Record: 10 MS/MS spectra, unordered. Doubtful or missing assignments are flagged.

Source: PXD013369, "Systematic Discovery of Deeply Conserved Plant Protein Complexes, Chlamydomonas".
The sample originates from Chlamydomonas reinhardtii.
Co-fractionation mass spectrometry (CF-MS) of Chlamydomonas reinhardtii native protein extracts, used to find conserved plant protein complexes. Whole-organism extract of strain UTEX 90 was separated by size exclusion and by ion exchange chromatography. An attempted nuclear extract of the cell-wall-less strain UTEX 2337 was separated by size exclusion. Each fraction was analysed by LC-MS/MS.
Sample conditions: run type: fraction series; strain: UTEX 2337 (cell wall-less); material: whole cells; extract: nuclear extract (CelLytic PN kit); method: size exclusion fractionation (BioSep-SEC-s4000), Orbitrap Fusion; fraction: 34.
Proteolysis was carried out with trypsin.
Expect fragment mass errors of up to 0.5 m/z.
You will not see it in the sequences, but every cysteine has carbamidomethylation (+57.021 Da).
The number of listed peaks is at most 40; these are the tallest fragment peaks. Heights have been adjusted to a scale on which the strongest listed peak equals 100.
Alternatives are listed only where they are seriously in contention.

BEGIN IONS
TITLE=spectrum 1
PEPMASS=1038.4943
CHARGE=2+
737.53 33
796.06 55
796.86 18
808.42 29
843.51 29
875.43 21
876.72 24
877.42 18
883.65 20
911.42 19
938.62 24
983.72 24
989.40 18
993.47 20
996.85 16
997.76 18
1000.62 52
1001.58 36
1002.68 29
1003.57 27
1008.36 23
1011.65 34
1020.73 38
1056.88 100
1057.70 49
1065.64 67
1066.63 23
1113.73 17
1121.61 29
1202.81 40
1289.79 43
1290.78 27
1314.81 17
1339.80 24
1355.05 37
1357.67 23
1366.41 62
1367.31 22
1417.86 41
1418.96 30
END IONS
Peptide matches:
* SLAEEEGASHGSLAGAFSSLR (90%)
Modifications: none | Calculated monoisotopic mass: 2074.9920 Da | Error: -8.6 ppm | Backbone bonds with an ion: 7 of 20 | Protein's organism: Chlamydomonas reinhardtii | Measured neutral mass: 2074.974 Da
Fragment annotation: 1065.64 (y11) | 1289.79 (y13) | 1417.86 (y15) | 1202.81 (y12) | 1011.65 (b10) | 737.53 (y7) | 1418.96 (y15+i) | 808.42 (y8) | 1290.78 (y13+i) | 938.62 (y19(2+)) | 1339.80 (b14) | 1066.63 (y11+i) | 993.47 (b10-18)

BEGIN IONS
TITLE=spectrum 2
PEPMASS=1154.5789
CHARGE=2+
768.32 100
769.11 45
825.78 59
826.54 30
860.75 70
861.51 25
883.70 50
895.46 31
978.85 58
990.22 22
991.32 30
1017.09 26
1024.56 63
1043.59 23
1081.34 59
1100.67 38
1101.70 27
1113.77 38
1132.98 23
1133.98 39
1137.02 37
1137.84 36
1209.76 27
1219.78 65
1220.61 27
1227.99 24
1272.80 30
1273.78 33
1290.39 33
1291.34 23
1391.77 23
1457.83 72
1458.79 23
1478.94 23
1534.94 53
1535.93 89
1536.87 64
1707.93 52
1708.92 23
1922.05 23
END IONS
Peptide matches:
* ITISEDDGIRGSTTMETLGALK (90%)
Modifications: none | Calculated monoisotopic mass: 2307.1628 Da | Error: -8.5 ppm | Backbone bonds with an ion: 4 of 21 | Protein's organism: Chlamydomonas reinhardtii | Measured neutral mass: 2307.143 Da
Fragment annotation: 768.32 (y15(2+)) | 825.78 (y16(2+)) | 1534.94 (y15) | 1100.67 (b10) | 991.32 (y19(2+)) | 1101.70 (b10+i)

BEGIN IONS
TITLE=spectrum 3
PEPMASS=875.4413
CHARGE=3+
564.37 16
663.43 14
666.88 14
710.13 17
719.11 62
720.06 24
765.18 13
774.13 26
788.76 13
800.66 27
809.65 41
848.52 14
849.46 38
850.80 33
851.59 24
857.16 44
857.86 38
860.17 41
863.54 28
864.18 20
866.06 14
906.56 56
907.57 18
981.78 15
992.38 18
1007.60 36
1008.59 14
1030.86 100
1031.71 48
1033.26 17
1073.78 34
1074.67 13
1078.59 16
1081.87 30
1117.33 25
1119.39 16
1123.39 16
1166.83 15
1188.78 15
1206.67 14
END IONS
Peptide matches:
* GTSQWFVLERLTGAATGGEVTTNTK (90%)
Modifications: none | Calculated monoisotopic mass: 2623.3242 Da | Error: -8.4 ppm | Backbone bonds with an ion: 9 of 24 | Protein's organism: Chlamydomonas reinhardtii | Measured neutral mass: 2623.302 Da
Fragment annotation: 1030.86 (b20(2+)) | 906.56 (y9) | 809.65 (b15(2+)) | 860.17 (b16(2+)) | 849.46 (y8) | 1007.60 (y10) | 1081.87 (b21(2+)) | 800.66 (b15-18(2+)) | 774.13 (b14(2+)) | 1117.33 (y21-18(2+)) | 907.57 (y9+i) | 1033.26 (y20(2+)) | 710.13 (b12(2+)) | 564.37 (y5) | 1078.59 (y11) | 981.78 (b19(2+)) | 1206.67 (y13) | 1008.59 (y10+i) | 663.43 (y6) | 765.18 (b14-18(2+))

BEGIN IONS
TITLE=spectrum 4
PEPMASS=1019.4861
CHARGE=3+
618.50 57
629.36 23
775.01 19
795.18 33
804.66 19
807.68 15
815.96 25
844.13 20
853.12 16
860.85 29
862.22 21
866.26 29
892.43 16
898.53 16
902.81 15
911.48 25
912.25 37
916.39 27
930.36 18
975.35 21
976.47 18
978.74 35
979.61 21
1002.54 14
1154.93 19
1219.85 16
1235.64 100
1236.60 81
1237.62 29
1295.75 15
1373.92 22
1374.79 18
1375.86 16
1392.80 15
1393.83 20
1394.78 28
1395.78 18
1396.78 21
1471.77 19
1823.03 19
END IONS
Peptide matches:
* LLLVVHEACPTEVTCVPYGCEPATANR (90%)
Modifications: only the fixed ones | Calculated monoisotopic mass: 3055.4565 Da | Error: -6.6 ppm | Backbone bonds with an ion: 5 of 26 | Protein's organism: Chlamydomonas reinhardtii | Measured neutral mass: 3055.436 Da
Fragment annotation: 1235.64 (y11) | 1236.60 (y11+i) | 618.50 (y11(2+)) | 911.48 (b16(2+)) | 629.36 (y6) | 862.22 (b15(2+)) | 975.35 (y9) | 804.66 (b7) | 853.12 (b15-18(2+)) | 1002.54 (y18-18(2+))

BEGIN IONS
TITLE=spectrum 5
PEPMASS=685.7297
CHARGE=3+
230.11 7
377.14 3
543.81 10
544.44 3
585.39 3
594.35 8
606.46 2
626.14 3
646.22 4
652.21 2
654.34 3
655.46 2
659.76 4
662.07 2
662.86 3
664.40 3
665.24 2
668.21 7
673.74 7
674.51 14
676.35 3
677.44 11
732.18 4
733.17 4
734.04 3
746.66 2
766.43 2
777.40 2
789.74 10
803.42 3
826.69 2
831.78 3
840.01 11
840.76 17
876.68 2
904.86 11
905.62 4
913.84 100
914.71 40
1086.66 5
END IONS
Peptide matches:
* TQFTDVLDIAIAIKPKPGK (90%)
Modifications: none | Calculated monoisotopic mass: 2054.1776 Da | Error: -5.0 ppm | Backbone bonds with an ion: 6 of 18 | Protein's organism: Chlamydomonas reinhardtii | Measured neutral mass: 2054.167 Da
Fragment annotation: 913.84 (y17(2+)) | 904.86 (y17-18(2+) or y17-17(2+)) | 840.01 (y16(2+)) | 543.81 (b10-18(2+)) | 789.74 (y15(2+)) | 230.11 (b2) | 732.18 (y14(2+)) | 626.14 (y12(2+)) | 654.34 (y6) | 377.14 (b3)

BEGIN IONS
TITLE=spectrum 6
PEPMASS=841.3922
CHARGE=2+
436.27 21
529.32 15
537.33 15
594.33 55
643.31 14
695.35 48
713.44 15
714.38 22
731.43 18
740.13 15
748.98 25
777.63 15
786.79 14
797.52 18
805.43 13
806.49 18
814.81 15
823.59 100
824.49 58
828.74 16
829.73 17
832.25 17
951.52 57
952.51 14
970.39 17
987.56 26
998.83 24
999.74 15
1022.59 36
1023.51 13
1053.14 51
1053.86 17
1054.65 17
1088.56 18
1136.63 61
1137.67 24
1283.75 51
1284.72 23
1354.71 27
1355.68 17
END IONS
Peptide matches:
* GQAAAFNAQQTGTSSSR (99%)
Modifications: none | Calculated monoisotopic mass: 1680.7816 Da | Error: -7.0 ppm | Backbone bonds with an ion: 11 of 16 | Protein's organism: Chlamydomonas reinhardtii | Measured neutral mass: 1680.770 Da
Fragment annotation: 823.59 (y8) | 1136.63 (y11) | 824.49 (y8+i) | 951.52 (y9) | 594.33 (y6) | 1283.75 (y12) | 695.35 (y7) | 1022.59 (y10) | 1354.71 (y13) | 987.56 (b10) | 748.98 (y15(2+)) | 1137.67 (y11+i) | 1284.72 (y12+i) | 714.38 (b8-17) | 436.27 (y4) | 806.49 (y8-17) | 1088.56 (b11) | 731.43 (b8) | 1355.68 (y13+i) | 537.33 (y5) | 713.44 (b8-18 or y14(2+)) | 529.32 (b6-17) | 952.51 (y9+i) | 643.31 (b7-17) | 1023.51 (y10+i) | 805.43 (y8-18)

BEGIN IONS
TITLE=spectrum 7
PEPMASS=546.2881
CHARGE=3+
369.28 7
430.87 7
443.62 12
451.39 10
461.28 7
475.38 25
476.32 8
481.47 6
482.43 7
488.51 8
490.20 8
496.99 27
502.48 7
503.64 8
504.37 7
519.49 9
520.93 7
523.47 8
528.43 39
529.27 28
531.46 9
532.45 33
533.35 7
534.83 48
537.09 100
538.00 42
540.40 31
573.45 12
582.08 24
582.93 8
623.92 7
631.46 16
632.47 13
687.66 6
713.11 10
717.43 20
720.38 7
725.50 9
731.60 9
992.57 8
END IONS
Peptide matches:
* RIVYVSCNVATQAR (99%)
Modifications: only the fixed ones | Calculated monoisotopic mass: 1635.8515 Da | Error: -5.5 ppm | Backbone bonds with an ion: 5 of 13 | Protein's organism: Chlamydomonas reinhardtii | Measured neutral mass: 1635.842 Da
Fragment annotation: 532.45 (b4) | 540.40 (precursor-18(3+)) | 496.99 (b8(2+)) | 475.38 (y4) | 582.08 (b10(2+)) | 631.46 (b5) | 451.39 (y8-18(2+)) | 476.32 (y4+i) | 992.57 (b8) | 369.28 (b3) | 533.35 (b4+i) | 430.87 (b7-18(2+))

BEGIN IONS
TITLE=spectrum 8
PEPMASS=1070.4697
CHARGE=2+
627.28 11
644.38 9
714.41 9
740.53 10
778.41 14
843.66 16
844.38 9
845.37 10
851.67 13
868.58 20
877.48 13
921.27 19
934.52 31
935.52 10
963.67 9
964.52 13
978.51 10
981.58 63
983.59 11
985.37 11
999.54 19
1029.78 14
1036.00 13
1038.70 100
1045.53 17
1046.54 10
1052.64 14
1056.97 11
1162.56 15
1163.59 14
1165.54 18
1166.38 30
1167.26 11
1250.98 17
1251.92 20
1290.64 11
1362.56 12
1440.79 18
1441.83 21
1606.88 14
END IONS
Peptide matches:
* VAESFGCNLVEGVMSHEM(ox)K (60%)
* VAESFGCNLVEGVM(ox)SHEMK (30%)
The peaks do not settle the modification site.
Protein's organism: Chlamydomonas reinhardtii | Measured neutral mass: 2138.925 Da
Fragment annotation under the best match: 934.52 (y8) | 868.58 (y15-18(2+)) | 921.27 (y16(2+)) | 1045.53 (y9-18) | 1162.56 (y10) | 1606.88 (y14) | 1163.59 (y10+i) | 778.41 (y6) | 877.48 (y7) | 1362.56 (b13) | 978.51 (b9) | 935.52 (y8+i)

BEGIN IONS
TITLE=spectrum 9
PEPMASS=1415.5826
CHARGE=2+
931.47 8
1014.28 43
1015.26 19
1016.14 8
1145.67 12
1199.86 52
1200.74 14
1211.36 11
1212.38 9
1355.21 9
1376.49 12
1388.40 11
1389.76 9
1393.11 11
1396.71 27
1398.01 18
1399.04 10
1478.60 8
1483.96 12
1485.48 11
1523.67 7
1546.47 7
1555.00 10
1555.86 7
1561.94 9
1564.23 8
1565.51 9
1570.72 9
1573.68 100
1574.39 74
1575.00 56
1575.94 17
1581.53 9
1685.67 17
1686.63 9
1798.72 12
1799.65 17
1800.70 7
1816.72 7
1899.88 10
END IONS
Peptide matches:
* YQVNLAELDVDEDDAGDALWSDDDF (60%)
Measured neutral mass: 2829.151 Da
Fragment annotation: 1685.67 (y15) | 1145.67 (b10) | 1211.36 (y11) | 1899.88 (y17) | 1686.63 (y15+i) | 1570.72 (y14) | 1212.38 (y11+i) | 1389.76 (b12) | 931.47 (b8)

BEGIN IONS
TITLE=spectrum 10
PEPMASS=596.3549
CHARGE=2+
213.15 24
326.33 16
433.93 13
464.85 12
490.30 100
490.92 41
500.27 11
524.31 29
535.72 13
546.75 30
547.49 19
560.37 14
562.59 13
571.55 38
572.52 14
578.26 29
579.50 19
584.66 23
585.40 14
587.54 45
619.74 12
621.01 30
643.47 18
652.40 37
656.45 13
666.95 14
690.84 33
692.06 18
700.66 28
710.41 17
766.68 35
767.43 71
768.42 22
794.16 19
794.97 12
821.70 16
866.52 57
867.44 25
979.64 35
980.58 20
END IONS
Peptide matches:
* VLIVDKFTTR (99%)
Modifications: none | Calculated monoisotopic mass: 1190.7023 Da | Error: -5.9 ppm | Backbone bonds with an ion: 6 of 9 | Protein's organism: Chlamydomonas reinhardtii | Measured neutral mass: 1190.695 Da
Fragment annotation: 490.30 (y8(2+)) | 767.43 (y6) | 866.52 (y7) | 587.54 (precursor-18(2+)) | 652.40 (y5) | 979.64 (y8) | 546.75 (y9(2+)) | 524.31 (y4) | 867.44 (y7+i) | 213.15 (b2) | 768.42 (y6+i) | 980.58 (y8+i) | 326.33 (b3) | 433.93 (y7(2+))